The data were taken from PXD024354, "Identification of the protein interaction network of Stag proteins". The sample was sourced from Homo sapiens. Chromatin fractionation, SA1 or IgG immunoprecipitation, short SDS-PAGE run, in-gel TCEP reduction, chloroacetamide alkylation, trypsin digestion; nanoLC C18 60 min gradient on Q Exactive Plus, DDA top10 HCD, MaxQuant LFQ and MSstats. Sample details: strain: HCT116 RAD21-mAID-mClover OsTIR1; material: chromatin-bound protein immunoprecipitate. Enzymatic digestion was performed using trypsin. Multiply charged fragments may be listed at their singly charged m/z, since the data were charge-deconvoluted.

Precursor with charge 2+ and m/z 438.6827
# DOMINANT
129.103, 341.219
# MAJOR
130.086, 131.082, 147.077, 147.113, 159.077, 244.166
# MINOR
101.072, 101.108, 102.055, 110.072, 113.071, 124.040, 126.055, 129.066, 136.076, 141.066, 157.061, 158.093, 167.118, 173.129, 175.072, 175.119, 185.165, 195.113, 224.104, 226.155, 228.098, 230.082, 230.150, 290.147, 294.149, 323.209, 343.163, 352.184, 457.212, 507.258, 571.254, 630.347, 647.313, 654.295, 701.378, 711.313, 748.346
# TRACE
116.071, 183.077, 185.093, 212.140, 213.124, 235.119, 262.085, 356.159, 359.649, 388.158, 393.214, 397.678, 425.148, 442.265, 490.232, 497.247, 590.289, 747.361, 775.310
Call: TGM(ox)NYM(ox)K, 0.99
Elemental formula: C35H57N9O13S2 | Theoretical neutral mass: 875.3517 Da | Precursor error: -1.0 ppm | Bond coverage: 6 of 6 | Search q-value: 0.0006 | Protein match: Cohesin subunit SA-1 (STAG1, Q8WVM7) | Location: 1171-1177 | Taxon: Homo sapiens | Observed mass: 875.351 Da
Ion assignments: {"147.11": "y1", "294.15": "y2", "457.21": "y3", "571.25": "y4", "359.65": "y5²⁺", "775.31": "y6", "388.16": "y6²⁺", "159.08": "b2", "129.10": "y1-H2O", "130.09": "y1-NH3", "230.15": "y2-CH4SO", "393.21": "y3-CH4SO", "507.26": "y4-CH4SO", "654.30": "y5-CH4SO", "711.31": "y6-CH4SO", "356.16": "y6-CH4SO²⁺", "141.07": "b2-H2O", "131.08": "a2", "425.15": "int M(ox)NY", "101.11": "immonium K", "136.08": "immonium Y"}